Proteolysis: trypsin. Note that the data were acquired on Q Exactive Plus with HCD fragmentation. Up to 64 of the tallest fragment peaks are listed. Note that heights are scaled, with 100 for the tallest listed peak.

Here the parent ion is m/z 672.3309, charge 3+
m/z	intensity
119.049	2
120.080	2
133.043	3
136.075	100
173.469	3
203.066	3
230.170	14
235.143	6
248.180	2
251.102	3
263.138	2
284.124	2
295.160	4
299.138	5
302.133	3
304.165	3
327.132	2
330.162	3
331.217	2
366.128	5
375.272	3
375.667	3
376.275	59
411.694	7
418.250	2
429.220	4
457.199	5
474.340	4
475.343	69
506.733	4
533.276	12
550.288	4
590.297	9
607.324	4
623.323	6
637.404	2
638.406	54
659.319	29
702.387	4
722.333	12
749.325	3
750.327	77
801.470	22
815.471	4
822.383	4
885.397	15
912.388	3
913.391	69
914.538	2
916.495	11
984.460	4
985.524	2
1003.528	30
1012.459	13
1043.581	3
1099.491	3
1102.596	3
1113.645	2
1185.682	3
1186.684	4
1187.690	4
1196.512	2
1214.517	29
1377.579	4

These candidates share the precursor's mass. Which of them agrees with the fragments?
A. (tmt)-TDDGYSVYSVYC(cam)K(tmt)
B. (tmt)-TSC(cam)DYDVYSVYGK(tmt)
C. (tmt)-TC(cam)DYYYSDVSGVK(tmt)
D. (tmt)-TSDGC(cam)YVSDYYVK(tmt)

D = (tmt)-TSDGC(cam)YVSDYYVK(tmt). Totals of matched b and y ions: 2 for A, 3 for B, 3 for C and 17 for D.

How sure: 0.99
Annotation: immonium C(cam) at 133.043 | immonium Y at 136.075 | SD internal at 203.066 | whole tag at 230.170 | YV-28 internal at 235.143 | YV internal at 263.138 | VSD-18 internal at 284.124 | YY-28 internal at 299.138 | VSD internal at 302.133 | YY internal at 327.132 | b1 at 331.217 | SDY internal at 366.128 | y1 at 376.275 | b2 at 418.250 | y2 at 475.343 | b3 at 533.276 | b4 at 590.297 | y3 at 638.406 | a5 at 722.333 | b5 at 750.327 | y4 at 801.470 | a6 at 885.397 | b6 at 913.391 | y5 at 916.495 | a7 at 984.460 | y6-18 at 985.524 | y6 at 1003.528 | b7 at 1012.459 | b8 at 1099.491 | y7 at 1102.596 | b9-18 at 1196.512 | b9 at 1214.517 | b10 at 1377.579